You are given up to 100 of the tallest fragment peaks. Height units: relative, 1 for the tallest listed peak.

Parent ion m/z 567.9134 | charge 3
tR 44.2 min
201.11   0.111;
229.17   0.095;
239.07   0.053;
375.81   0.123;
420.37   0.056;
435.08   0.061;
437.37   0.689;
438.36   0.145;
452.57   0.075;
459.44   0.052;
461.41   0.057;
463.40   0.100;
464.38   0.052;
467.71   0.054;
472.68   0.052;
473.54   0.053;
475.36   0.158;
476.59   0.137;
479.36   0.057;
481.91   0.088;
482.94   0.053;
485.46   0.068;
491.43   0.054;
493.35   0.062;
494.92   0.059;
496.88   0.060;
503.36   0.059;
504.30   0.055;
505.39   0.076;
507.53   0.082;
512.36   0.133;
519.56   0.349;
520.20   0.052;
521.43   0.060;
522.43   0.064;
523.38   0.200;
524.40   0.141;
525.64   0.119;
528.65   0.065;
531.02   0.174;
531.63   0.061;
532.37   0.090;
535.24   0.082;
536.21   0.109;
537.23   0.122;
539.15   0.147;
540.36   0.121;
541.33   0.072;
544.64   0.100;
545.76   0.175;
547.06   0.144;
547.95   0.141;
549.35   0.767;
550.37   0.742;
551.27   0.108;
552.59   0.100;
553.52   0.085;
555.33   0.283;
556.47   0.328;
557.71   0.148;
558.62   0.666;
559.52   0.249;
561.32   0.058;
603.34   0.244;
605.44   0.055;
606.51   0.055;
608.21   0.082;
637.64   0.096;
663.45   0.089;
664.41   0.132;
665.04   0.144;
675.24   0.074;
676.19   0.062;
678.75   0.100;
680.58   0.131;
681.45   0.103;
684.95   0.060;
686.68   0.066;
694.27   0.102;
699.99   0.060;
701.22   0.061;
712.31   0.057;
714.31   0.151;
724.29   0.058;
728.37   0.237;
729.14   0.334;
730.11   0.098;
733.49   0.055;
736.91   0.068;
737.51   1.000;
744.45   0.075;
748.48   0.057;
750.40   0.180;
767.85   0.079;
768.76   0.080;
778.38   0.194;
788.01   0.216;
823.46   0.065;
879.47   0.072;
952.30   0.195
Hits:
1. DISEM[+31.9898]SQEFQEAQK, fairly high, 85%
2. anything else, very low, 15%
Modified residues: dioxidation on M5; Mass error: -0.9 ppm; Matched intensity: 19%; Bond coverage: 9 of 13; Protein: NAD(P) transhydrogenase, mitochondrial (CGI_10012611, K1QU53); Position in protein: 481-494; Organism: Magallana gigas; Residues whose order the peaks leave open: D1-I2, S3-M5, S6-Q7
Identified fragments: 475.36 y4, 603.34 y5, 750.40 y6, 879.47 y7, 737.51 y12++, 229.17 b2, 608.21 b5, 823.46 b7, 952.30 b8, 678.75 b11++, 714.31 b12++, 778.38 b13++, 201.11 a2

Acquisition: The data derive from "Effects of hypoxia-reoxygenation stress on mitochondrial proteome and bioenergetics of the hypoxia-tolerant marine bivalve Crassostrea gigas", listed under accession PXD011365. Species of origin: Magallana gigas. Recorded for this sample: material: gill mitochondria. Protein cleavage by trypsin. Precursor fragmentation: CID. Fragment m/z values are accurate only to about 0.5.